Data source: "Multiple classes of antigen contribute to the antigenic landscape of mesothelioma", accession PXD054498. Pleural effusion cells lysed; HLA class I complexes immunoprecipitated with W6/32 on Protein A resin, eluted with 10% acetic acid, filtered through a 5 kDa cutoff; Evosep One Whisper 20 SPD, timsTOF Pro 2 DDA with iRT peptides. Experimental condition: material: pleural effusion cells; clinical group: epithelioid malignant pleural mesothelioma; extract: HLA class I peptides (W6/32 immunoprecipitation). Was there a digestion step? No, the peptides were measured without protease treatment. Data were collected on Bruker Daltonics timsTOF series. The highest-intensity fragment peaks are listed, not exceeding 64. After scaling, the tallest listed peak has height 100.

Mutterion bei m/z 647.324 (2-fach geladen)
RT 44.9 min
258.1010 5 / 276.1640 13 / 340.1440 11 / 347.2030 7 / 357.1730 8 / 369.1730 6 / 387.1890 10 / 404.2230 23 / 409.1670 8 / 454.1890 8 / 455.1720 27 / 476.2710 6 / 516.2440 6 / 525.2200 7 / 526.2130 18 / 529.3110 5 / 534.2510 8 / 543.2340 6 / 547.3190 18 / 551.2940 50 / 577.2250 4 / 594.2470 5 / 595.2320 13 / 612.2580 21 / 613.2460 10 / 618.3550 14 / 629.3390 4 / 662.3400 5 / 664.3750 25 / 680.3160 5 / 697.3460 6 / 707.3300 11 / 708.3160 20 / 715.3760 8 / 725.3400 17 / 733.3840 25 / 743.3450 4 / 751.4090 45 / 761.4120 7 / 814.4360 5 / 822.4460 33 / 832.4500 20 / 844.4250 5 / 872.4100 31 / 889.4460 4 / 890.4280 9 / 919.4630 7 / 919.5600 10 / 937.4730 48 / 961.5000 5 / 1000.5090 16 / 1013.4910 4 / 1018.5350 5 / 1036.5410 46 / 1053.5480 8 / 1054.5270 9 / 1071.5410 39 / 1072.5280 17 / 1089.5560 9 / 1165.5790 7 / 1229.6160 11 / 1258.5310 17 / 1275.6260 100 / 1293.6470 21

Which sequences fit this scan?
QEVDASIFKAW - 0.99

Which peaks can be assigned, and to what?
b2 = 258.10; internal FK = 276.16; b3-17 = 340.14; internal FKA = 347.20; b3 = 357.17; y3-17 = 387.19; y3 = 404.22; b4-18 = 454.19; b4-17 = 455.17; b5-18 = 525.22; b5-17 = 526.21; b5 = 543.23; y4 = 551.29; b6-18 = 612.26; b6-17 = 613.25; y5 = 664.38; b7-18 = 725.34; y6-18 = 733.38; b7 = 743.35; y6 = 751.41; y7 = 822.45; b8-18 = 872.41; b8 = 890.43; y8-18 = 919.46; y8 = 937.47; b9-18 = 1000.51; b9 = 1018.54; y9 = 1036.54; b10-18 = 1071.54; b10-17 = 1072.53; b10 = 1089.56; y10 = 1165.58; precursor = 1293.65

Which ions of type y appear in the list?
y3, y4, y5, y6, y7, y8, y9 and y10.

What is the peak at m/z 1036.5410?
The annotation at m/z 1036.5410 is y9, which stands for the last 9 residues (VDASIFKAW), charge 1+.

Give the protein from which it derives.
Interferon regulatory factor 8 (IRF8, Q02556), residues 50 to 60.

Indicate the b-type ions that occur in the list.
b2, b3, b5, b7, b8, b9 and b10.